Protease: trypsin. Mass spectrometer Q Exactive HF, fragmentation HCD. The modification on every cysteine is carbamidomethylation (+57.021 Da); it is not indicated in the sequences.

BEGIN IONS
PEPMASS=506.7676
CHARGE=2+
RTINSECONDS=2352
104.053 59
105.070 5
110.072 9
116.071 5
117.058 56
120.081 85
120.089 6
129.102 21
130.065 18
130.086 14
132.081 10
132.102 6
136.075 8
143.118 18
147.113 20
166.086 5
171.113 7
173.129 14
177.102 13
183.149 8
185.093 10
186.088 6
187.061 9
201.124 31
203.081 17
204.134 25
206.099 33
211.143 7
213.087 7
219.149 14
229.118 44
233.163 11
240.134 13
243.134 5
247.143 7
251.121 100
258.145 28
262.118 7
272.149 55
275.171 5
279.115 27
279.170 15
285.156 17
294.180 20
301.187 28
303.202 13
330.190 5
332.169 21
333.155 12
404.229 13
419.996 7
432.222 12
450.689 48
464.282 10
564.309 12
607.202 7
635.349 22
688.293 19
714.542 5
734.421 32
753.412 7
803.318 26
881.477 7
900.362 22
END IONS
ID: MFVANFVGK 99%
Calculated monoisotopic mass: 1011.5212 Da
Matched intensity: 39%
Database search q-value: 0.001
Precursor neutral mass: 1011.521 Da
Stretches of unproven order: N5-F6
What each peak is: 104.05 (imm M); 120.08 (imm F); 129.10 (y1-18); 130.09 (y1-17); 147.11 (y1); 204.13 (y2); 251.12 (a2); 279.12 (b2); 285.16 (int. VAN); 303.20 (y3); 333.16 (int. ANF); 432.22 (int. FVAN); 564.31 (y5); 635.35 (y6); 734.42 (y7); 881.48 (y8)